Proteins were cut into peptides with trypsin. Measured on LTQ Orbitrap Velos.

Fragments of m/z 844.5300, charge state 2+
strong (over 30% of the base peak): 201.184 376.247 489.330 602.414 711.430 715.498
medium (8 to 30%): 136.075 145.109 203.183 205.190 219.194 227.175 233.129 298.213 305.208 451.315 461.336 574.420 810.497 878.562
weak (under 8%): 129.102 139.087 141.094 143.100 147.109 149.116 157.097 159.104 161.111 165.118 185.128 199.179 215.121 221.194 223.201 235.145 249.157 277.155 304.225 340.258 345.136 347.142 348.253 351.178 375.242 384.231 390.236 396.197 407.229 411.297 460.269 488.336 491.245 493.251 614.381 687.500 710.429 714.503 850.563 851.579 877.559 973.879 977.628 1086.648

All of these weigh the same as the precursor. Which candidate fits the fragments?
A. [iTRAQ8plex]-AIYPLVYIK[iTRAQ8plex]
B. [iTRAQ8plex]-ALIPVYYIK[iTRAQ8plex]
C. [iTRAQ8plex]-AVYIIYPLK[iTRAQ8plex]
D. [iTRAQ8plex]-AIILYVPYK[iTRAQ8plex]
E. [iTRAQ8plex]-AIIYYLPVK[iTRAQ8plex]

Option: D; peptide: [iTRAQ8plex]-AIILYVPYK[iTRAQ8plex]. Matched b and y ions stand at 3 for A, 5 for B, 2 for C, 11 for D and 5 for E.

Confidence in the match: 99%
Annotated peaks: 451.315 = y1; 614.381 = y2; 711.430 = y3; 810.497 = y4; 1086.648 = y6; 376.247 = b1; 489.330 = b2; 602.414 = b3; 715.498 = b4; 878.562 = b5; 977.628 = b6; 348.253 = a1; 461.336 = a2; 574.420 = a3; 687.500 = a4; 850.563 = a5; 199.179 = int. II-CO; 227.175 = int. II; 249.157 = int. LY-CO; 277.155 = int. LY; 340.258 = int. IIL; 390.236 = int. ILY; 136.075 = imm Y; 305.208 = intact tag